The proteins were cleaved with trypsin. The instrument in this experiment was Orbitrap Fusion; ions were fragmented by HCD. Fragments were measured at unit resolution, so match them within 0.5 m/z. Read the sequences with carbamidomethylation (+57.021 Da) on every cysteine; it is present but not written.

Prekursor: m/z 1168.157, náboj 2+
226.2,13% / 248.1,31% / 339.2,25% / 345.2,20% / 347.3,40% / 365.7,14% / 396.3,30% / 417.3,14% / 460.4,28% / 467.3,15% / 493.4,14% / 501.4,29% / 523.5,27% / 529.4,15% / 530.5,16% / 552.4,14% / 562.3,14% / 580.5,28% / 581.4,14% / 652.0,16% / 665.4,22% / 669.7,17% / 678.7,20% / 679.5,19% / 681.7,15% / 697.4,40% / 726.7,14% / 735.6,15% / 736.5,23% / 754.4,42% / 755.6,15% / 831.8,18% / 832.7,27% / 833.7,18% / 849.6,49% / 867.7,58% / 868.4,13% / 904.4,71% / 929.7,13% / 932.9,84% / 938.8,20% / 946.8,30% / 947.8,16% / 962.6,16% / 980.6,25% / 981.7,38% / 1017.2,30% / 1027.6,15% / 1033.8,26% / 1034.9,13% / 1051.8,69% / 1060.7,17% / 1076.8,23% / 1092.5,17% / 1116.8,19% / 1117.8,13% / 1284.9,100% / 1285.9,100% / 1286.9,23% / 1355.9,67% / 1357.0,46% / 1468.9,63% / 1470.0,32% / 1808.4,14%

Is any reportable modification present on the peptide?
Modifications to report: none.

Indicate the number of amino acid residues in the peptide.
It has 25 residues.

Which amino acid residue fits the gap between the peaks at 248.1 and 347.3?
gap=99.2; residue=valine (V); residue mass=99.1

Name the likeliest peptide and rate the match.
ALTGEGPAGIIAPAGINGPAFLVTK (0.99)

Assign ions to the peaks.
* 248.1 = y2
* 347.3 = y3
* 460.4 = y4
* 501.4 = a6
* 529.4 = b6
* 669.7 = y14-H2O++ or a8
* 678.7 = y6 or y14++
* 697.4 = b8
* 736.5 = b9-H2O
* 754.4 = b9
* 755.6 = b9 M+1
* 832.7 = y8
* 833.7 = y8 M+1
* 849.6 = b10-H2O
* 867.7 = b10
* 904.4 = y19++
* 929.7 = y9-NH3
* 932.9 = y20++
* 946.8 = y9
* 947.8 = y9 M+1
* 962.6 = b11-H2O
* 980.6 = b11
* 1033.8 = b12-H2O
* 1034.9 = b12-H2O M+1
* 1051.8 = b12
* 1116.8 = y11
* 1117.8 = y11 M+1
* 1284.9 = y13
* 1285.9 = y13 M+1
* 1355.9 = y14
* 1357.0 = y14 M+1
* 1468.9 = y15
* 1470.0 = y15 M+1

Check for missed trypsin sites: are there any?
Zero missed sites.

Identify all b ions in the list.
b6, b8, b9, b10, b11 and b12.